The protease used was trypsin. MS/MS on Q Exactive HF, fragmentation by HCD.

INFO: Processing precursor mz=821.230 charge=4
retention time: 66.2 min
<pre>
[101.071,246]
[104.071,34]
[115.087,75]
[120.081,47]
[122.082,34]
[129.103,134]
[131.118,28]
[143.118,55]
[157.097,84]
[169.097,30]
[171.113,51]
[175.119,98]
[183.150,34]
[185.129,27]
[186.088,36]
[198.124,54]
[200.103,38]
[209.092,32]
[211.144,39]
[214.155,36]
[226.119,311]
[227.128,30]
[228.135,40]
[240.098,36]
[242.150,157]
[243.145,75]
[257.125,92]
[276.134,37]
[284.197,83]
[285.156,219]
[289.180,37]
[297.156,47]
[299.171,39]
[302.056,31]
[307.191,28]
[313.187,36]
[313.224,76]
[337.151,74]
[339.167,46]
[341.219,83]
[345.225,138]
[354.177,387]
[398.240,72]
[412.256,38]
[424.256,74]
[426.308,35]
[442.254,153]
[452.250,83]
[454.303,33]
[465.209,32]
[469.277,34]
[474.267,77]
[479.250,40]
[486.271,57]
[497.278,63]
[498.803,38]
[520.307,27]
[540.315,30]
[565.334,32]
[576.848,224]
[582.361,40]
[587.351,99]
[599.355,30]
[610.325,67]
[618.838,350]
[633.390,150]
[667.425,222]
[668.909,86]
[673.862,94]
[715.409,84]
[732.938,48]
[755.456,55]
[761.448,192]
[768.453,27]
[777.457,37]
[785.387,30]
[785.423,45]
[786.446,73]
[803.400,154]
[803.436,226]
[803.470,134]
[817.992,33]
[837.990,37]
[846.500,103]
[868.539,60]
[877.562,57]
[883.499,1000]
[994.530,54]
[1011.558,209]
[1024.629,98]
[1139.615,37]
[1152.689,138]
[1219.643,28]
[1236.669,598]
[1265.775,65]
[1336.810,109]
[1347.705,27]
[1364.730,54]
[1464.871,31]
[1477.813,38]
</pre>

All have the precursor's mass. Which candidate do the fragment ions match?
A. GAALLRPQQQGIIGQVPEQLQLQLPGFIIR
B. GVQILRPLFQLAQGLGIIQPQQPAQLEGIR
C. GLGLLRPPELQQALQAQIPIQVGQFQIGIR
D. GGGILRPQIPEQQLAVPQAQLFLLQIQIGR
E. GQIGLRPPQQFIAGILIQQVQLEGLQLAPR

B.

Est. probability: 0.99
Peaks accounted for: 175.119 y1 | 345.225 y3 | 474.267 y4 | 587.351 y5 | 715.409 y6 | 786.446 y7 | 883.499 y8 | 442.254 y8(2+) | 1011.558 y9 | 1139.615 y10 | 1236.669 y11 | 618.838 y11(2+) | 1364.730 y12 | 1477.813 y13 | 157.097 b2 | 285.156 b3 | 398.240 b4 | 667.425 b6 | 877.562 b8 | 1024.629 b9 | 1152.689 b10 | 576.848 b10(2+) | 1265.775 b11 | 633.390 b11(2+) | 1336.810 b12 | 668.909 b12(2+) | 1464.871 b13 | 732.938 b13(2+) | 761.448 b14(2+) | 817.992 b15(2+) | 846.500 b16(2+) | 994.530 y9-NH3 | 497.278 y9-H2O(2+) | 1219.643 y11-NH3 | 610.325 y11-NH3(2+) | 1347.705 y12-NH3 | 673.862 y12-H2O(2+) | 837.990 b16-NH3(2+) | 129.103 a2 | 143.118 internal-GL-CO | 169.097 internal-PA | 171.113 internal-GL | 183.150 internal-PL-CO | 185.129 internal-LA | 186.088 internal-QG | 198.124 internal-QP-CO | 200.103 internal-AQ | 211.144 internal-PL | 214.155 internal-QI-CO | 226.119 internal-QP | 228.135 internal-VQ | 242.150 internal-QI | 257.125 internal-QQ | 276.134 internal-FQ | 284.197 internal-LGI | 297.156 internal-QPA | 299.171 internal-QGL | 313.187 internal-QLA | 341.219 internal-VQI | 354.177 internal-QPQ | 412.256 internal-GIIQ | 454.303 internal-VQIL | 486.271 internal-PLFQ | 599.355 internal-PLFQL | 101.071 immonium Q | 120.081 immonium F